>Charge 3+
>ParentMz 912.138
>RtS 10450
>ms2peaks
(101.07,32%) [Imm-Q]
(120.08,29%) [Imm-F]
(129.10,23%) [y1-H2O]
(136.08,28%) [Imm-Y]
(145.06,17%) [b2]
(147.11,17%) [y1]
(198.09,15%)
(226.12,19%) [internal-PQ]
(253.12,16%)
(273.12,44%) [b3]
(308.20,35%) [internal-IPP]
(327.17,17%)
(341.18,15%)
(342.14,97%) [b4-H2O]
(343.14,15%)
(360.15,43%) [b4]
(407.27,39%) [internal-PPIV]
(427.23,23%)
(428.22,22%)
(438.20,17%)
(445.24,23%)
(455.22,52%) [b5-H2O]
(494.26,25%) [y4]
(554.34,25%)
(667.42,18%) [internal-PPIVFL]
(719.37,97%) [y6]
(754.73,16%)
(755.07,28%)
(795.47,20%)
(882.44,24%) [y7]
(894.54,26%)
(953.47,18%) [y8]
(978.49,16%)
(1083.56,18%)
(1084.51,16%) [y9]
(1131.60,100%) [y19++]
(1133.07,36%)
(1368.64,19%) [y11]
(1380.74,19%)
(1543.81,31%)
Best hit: SGQSIPPIVFLQVFHMAYPQFAEK, probable
Elemental formula: C130H192N30O33S
Matched intensity: 67%
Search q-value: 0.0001
Measured neutral mass: 2733.392 Da

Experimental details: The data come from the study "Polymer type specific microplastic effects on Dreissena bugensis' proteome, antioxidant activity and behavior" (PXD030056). The analysed material came from Dreissena rostriformis bugensis. Experimental condition: material: digestive gland. Proteins were digested with trypsin. The experiment used Q Exactive HF-X as its mass spectrometer.